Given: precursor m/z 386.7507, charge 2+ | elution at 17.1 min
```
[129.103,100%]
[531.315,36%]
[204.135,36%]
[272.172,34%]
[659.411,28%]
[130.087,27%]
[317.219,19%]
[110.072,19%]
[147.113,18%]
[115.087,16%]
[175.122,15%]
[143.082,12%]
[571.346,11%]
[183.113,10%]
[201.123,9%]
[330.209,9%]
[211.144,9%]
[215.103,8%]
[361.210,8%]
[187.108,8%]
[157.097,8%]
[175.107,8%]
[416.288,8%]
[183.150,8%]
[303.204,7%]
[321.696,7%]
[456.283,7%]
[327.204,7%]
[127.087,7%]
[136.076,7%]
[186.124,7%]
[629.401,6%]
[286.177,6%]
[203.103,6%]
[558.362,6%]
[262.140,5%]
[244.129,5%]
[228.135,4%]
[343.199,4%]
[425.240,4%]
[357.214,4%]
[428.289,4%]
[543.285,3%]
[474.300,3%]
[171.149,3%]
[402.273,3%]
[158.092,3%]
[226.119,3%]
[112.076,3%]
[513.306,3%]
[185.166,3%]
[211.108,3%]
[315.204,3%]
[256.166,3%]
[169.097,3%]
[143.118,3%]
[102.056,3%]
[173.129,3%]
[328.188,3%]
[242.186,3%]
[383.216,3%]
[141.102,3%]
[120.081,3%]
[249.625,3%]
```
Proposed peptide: IKDVIGK (98%)
Mods: none; Mass error: +1.8 ppm; Intensity explained: 52%; Observed mass: 771.487 Da; Stretches of unproven order: none
Peaks accounted for: 147.113: y1+, 204.135: y2+, 317.219: y3+, 416.288: y4+, 531.315: y5+, 659.411: y6+, 330.209: y6++, 242.186: b2+, 357.214: b3+, 456.283: b4+, 129.103: y1-H2O+, 130.087: y1-NH3+, 186.124: y2-H2O+, 187.108: y2-NH3+, 513.306: y5-H2O+, 321.696: y6-NH3++, 428.289: a4+, 328.188: int DVI, 343.199: int KDV

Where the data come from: Digest: trypsin. Instrument for these spectra: Q Exactive.